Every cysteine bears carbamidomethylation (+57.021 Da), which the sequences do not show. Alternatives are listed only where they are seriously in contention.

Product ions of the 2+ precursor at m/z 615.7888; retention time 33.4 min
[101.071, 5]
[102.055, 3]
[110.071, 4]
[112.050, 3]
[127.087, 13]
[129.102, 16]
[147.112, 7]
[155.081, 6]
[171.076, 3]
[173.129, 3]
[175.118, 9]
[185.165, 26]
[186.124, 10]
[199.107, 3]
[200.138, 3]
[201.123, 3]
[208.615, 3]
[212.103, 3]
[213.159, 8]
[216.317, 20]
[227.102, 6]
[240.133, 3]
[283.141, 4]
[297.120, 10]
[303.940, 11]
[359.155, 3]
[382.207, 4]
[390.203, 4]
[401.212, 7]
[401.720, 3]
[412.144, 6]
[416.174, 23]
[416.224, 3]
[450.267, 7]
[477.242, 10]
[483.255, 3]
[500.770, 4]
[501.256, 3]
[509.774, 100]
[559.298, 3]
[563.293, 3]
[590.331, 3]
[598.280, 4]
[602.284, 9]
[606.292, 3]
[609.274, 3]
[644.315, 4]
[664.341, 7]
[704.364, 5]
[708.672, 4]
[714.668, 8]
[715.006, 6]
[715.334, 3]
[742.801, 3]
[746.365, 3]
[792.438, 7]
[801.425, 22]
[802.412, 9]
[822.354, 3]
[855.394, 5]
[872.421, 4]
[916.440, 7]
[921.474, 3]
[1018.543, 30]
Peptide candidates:
- EGQDPNLSSAGR (secure, 99%)
Modifications: none; Molecular formula: C48H79N17O21; Precursor mass error: -0.5 ppm; Bond coverage: 7 of 11; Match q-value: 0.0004; From protein: Papilin (Papln, Q9EPX2); Taxon: Mus musculus; Observed mass: 1229.563 Da; Order not shown by the fragments: E1-Q3, S9-G11
Assigned peaks: 101.07 = imm Q; 102.06 = a_1; 175.12 = y_1; 297.12 = b_3-H2O; 390.20 = y_4; 401.21 = y_8²⁺; 412.14 = b_4-H2O; 477.24 = y_5; 590.33 = y_6; 704.36 = y_7; 801.43 = y_8; 916.44 = y_9

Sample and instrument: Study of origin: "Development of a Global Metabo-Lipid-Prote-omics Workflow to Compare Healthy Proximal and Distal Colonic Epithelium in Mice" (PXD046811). The sample derives from Mus musculus. Cleavage enzyme: trypsin. The instrument in this experiment was Q Exactive HF-X; ions were fragmented by HCD.